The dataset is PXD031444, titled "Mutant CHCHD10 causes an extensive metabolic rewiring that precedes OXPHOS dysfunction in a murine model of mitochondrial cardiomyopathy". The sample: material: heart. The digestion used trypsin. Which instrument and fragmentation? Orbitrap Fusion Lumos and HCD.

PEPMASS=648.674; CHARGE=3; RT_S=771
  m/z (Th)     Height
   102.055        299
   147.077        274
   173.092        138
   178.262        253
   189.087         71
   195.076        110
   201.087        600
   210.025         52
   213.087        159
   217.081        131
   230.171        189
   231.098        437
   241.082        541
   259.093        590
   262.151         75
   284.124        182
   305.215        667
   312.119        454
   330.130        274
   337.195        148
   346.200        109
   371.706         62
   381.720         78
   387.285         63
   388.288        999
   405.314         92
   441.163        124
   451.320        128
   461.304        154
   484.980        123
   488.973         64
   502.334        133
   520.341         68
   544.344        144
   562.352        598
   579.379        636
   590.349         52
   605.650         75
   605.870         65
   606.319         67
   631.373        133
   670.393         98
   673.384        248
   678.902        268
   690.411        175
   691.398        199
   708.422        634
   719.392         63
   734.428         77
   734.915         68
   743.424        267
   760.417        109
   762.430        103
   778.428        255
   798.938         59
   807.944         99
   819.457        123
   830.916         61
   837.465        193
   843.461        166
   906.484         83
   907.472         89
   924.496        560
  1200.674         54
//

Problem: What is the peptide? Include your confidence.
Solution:
* EEAEEK[TMTpro]SEEK[TMTpro]Q (high)

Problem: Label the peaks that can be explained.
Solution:
102.055: a1
147.077: y1
173.092: internal EA-CO
189.087: internal SE-CO
201.087: internal EA
217.081: internal SE
231.098: a2
241.082: b2-H2O
259.093: b2
305.215: whole tag
312.119: b3-H2O
330.130: b3
346.200: y3-NH3^2
441.163: b4-H2O
502.334: internal K[TMTpro]S-H2O
520.341: internal K[TMTpro]S
562.352: y2-NH3
579.379: y2
670.393: y6-NH3^2
678.902: y6^2
690.411: y3-H2O
691.398: y3-NH3
708.422: y3
734.915: y7-NH3^2
743.424: y7^2
762.430: internal AEEK[TMTpro]
778.428: internal EEK[TMTpro]S
798.938: y8-H2O^2
807.944: y8^2
819.457: y4-H2O
837.465: y4
843.461: y9^2
906.484: y5-H2O
907.472: y5-NH3
924.496: y5

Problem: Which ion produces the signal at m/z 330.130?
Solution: m/z 330.130 is b3: the first 3 residues (EEA), charge 1+.

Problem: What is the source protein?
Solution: Ran-specific GTPase-activating protein (Ranbp1, P34022), residues 193 to 203.

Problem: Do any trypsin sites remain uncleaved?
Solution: 2: after K6 and K10.

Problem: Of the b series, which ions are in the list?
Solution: b2 and b3.